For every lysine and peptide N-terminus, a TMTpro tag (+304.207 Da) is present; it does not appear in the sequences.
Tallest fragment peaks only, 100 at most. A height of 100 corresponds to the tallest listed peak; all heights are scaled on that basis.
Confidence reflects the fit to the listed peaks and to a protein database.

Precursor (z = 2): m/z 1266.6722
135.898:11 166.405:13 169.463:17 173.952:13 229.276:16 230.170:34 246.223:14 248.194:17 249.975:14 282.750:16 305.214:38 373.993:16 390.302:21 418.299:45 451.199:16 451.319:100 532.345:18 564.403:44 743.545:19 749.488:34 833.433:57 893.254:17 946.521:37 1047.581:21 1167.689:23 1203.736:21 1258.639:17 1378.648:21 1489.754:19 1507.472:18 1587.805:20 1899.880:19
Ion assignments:
- intact tag, 305.214
- a1, 390.302
- b1, 418.299
- y1, 451.319
- b2, 532.345
- y2, 564.403
- y4, 749.488
- b5, 833.433
- b6, 946.521
- b7, 1047.581
- b10, 1378.648
Candidate sequences:
  LNGEDITSDEYLENALK	99%
Theoretical neutral mass: 2531.3252 Da
Bond coverage: 9 of 16
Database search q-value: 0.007
Measured neutral mass: 2531.330 Da
Order not shown by the fragments: G3-D5, S8-E10, Y11-E13, N14-A15

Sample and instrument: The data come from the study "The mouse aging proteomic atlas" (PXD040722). Organism(s): Mus musculus. Recorded for this sample: strain: C57BL/6J; genotype: wild type; mixed in run: ages 6, 15, 24 and 30 months. Cleaved with trypsin. Measurements were performed with Orbitrap Fusion Lumos as the instrument.